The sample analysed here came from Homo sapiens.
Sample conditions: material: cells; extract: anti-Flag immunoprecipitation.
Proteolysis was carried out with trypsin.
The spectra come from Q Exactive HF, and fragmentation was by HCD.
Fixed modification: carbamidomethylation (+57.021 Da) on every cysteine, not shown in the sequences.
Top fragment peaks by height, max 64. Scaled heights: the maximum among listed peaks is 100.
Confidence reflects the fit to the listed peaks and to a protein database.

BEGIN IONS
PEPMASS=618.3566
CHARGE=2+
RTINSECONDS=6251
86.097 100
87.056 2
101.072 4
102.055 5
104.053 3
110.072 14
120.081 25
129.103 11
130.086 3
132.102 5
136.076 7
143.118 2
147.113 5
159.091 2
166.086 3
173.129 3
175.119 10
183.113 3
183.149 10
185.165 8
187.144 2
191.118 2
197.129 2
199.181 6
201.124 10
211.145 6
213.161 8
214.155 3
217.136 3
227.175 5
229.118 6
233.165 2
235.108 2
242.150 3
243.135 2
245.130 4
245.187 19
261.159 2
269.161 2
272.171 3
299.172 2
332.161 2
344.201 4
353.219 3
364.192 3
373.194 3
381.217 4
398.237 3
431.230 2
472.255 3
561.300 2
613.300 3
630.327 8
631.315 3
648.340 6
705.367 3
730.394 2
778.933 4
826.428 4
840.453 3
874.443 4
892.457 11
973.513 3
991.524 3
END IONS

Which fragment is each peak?
86.097 is imm. L/I | 120.081 is imm. F | 245.187 is y2 | 892.457 is b8 | 213.161 is internal VL | 630.327 is b6-H2O | 185.165 is internal VL-CO | 136.076 is imm. Y | 648.340 is b6 | 132.102 is y1 | 227.175 is y2-H2O | 101.072 is a1 | 874.443 is b8-H2O | 245.130 is internal PF | 381.217 is b4-NH3 | 631.315 is b6-NH3 | 217.136 is internal PF-CO | 991.524 is b9 | 398.237 is b4 | 242.150 is b2 | 973.513 is b9-H2O | 214.155 is a2 | 561.300 is b5 | 332.161 is internal SPF | 299.172 is b3 | 431.230 is internal SPFV

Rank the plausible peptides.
{"QLGVYSPFVLL": "very high"}

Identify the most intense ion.
The peak at m/z 86.097 comes from imm. L/I, that is, the immonium ion of leucine or isoleucine.

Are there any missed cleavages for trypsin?
Missed sites: 0.

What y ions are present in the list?
y1 and y2.